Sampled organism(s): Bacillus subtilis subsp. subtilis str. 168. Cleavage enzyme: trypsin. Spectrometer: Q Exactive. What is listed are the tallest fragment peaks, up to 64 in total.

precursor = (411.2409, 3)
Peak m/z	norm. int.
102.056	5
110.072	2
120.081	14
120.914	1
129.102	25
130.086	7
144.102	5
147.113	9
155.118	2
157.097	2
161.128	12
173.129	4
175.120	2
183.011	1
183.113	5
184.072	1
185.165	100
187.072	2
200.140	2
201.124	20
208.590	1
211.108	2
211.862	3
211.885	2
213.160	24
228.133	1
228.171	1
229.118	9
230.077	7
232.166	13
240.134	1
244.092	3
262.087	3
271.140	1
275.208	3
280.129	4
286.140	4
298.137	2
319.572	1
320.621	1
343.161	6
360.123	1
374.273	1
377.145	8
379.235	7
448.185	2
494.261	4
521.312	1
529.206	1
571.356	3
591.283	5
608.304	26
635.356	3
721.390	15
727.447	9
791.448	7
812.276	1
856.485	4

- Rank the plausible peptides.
  VLVEGVNM(ox)VKK (99%)

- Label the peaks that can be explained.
  185.165: a2, 129.102: y1-H2O, 213.160: b2, 147.113: y1, 727.447: y7-CH4SO, 791.448: y7, 130.086: y1-NH3, 102.056: imm E, 856.485: y8-CH4SO, 286.140: int(VEG), 275.208: y2, 635.356: y5, 571.356: y5-CH4SO, 521.312: y4, 374.273: y3, 271.140: int(GVN)

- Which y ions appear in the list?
  y1, y2, y3, y4, y5 and y7.

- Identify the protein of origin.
  Large ribosomal subunit protein uL24 (rplX, P0CI78), residues 33 to 43.

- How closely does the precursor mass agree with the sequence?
  Error +0.2 ppm vs. calculated m/z 411.2408.